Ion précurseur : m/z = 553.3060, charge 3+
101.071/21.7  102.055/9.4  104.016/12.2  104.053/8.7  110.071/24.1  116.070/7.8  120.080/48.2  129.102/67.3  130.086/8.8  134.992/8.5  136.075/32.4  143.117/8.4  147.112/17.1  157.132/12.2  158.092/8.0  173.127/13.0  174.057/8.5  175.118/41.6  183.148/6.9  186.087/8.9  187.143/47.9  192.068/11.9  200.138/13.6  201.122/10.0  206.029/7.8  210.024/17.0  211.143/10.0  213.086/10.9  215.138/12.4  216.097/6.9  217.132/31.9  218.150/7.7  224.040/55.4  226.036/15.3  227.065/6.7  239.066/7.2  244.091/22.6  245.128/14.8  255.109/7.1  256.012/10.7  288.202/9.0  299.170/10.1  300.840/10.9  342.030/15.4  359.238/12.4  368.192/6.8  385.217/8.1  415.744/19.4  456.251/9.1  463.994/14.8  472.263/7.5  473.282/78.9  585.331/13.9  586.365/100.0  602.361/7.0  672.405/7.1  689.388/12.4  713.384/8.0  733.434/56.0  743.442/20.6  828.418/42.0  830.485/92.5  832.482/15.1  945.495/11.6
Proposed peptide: AKGQSLQDPFLNALR (0.98)
Modified residues: none
Chemical formula: C73H120N22O22
Calculated monoisotopic mass: 1656.8948 Da
Cleavages seen: 11 of 14
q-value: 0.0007
Measured neutral mass: 1656.896 Da
Stretches of unproven order: A1-K2, G3-Q4, S5-L6
Explained peaks: {"y5+": 586.365, "y7+": 830.485, "y4+": 473.282, "y6+": 733.434, "b3-H2O++": 120.080, "b8+": 828.418, "y1+": 175.118, "internal PF-CO": 217.132, "internal QD": 244.091, "Imm-Q": 101.071, "y7++": 415.744, "internal PF": 245.128, "b6+": 585.331, "b2+": 200.138, "internal SL-CO": 173.127, "y3+": 359.238, "internal DP": 213.086, "internal LNA": 299.170, "internal SL": 201.122, "y4-NH3+": 456.251, "y2+": 288.202, "internal GQ": 186.087, "b4+": 385.217, "y1-NH3+": 158.092, "b7+": 713.384, "internal QS": 216.097, "b4-NH3+": 368.192}

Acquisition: Proteins were subjected to digestion with trypsin. Mass spectrometer used: Q Exactive HF.